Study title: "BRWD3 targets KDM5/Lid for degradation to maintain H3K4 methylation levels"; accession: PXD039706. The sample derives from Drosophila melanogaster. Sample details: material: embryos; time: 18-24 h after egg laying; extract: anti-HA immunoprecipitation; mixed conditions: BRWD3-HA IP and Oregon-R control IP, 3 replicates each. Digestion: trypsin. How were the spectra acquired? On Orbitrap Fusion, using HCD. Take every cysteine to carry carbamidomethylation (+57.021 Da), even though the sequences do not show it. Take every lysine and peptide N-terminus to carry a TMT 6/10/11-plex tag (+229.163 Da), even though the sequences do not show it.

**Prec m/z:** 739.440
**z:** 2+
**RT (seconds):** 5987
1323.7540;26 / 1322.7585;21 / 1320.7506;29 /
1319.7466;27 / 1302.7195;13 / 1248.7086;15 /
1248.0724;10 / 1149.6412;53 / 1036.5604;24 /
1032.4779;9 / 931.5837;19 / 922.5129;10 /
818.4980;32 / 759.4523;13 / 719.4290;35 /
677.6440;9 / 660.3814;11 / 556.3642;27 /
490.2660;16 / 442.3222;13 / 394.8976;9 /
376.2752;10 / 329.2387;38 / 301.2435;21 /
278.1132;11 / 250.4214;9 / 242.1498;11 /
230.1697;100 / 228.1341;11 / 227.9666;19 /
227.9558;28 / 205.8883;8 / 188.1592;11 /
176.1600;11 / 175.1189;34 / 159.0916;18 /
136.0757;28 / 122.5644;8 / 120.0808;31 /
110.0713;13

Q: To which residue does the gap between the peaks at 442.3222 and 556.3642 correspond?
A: Observed difference: 114.0420. Matching residue: asparagine (N). Residue mass: 114.0429.

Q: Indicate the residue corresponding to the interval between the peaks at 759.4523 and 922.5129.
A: The separation is 163.0606, consistent with tyrosine (Y) at residue mass 163.0633.

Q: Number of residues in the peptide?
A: It has 10 residues.

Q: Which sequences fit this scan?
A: VLNYVLMQLR
Assignment confidence: high

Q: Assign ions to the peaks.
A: y1 (175.1189) | y5 (660.3814) | y6 (759.4523) | y7 (922.5129) | y8 (1036.5604) | y9 (1149.6412) | b1 (329.2387) | b2 (442.3222) | b3 (556.3642) | b4 (719.4290) | b5 (818.4980) | b6 (931.5837) | a1 (301.2435) | int LN (228.1341) | int QL (242.1498) | int NY (278.1132) | int LNYV (490.2660) | imm. Y (136.0757) | intact tag (230.1697)

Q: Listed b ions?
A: b1, b2, b3, b4, b5 and b6.

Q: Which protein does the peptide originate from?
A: Ran GTPase-activating protein (RanGAP, Q9VIW3), residues 539 to 548.

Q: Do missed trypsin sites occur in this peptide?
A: The peptide contains none.